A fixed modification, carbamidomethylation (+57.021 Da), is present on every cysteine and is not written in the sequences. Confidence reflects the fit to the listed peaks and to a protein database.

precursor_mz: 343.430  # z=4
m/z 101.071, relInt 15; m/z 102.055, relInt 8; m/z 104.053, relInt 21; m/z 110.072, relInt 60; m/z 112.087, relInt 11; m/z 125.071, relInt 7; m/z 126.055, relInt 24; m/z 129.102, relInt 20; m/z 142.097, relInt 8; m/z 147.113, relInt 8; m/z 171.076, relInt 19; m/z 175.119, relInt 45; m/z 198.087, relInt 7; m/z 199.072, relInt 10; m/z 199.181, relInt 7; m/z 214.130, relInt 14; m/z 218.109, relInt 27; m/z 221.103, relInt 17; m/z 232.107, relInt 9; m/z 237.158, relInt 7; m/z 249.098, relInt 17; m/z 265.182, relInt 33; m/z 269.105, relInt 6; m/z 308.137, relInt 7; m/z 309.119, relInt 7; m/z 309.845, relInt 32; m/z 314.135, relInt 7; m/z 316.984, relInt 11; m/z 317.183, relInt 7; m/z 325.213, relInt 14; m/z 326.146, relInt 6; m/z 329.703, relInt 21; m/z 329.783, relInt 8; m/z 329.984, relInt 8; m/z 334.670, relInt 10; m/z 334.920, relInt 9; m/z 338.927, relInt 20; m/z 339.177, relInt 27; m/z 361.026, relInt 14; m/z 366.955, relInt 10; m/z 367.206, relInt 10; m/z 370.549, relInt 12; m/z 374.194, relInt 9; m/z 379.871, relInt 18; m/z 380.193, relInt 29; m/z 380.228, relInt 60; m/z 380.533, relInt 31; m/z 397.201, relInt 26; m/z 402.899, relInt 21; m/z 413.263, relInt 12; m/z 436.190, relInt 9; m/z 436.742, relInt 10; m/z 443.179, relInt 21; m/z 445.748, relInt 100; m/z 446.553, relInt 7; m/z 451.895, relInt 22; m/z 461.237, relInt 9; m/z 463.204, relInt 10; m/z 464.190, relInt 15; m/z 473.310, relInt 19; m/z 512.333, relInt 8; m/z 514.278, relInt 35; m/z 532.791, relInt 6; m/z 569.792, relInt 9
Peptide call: QSQHMTEVVRR (very strong, 99%)
Elemental formula: C55H95N21O18S
Intensity explained: 50%
Protein match: Cellular tumor antigen p53 (TP53, P04637)
Position in protein: 165-175
Species: Homo sapiens
Precursor neutral mass: 1369.691 Da
Matched peaks: a1 = 101.071; Imm-E = 102.055; Imm-M = 104.053; Imm-H = 110.072; Imm-R-NH3 = 112.087; y1 = 175.119; b2-H2O = 198.087; b2-NH3 = 199.072; b4-H2O²⁺ = 232.107; y4²⁺ = 265.182; internal HM = 269.105; b3-H2O = 326.146; y5²⁺ = 329.703; precursor-H2O⁴⁺ = 338.927; precursor-NH3⁴⁺ = 339.177; y6²⁺ = 380.228; y3-NH3 = 413.263; y7-H2O²⁺ = 436.742; y7²⁺ = 445.748; b4-H2O = 463.204; b4-NH3 = 464.190; y4-NH3 = 512.333; y8²⁺ = 514.278; y9-NH3²⁺ = 569.792

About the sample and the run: The sample analysed here came from Homo sapiens. The peptides result from digestion with trypsin. MS2 fragmentation method: HCD.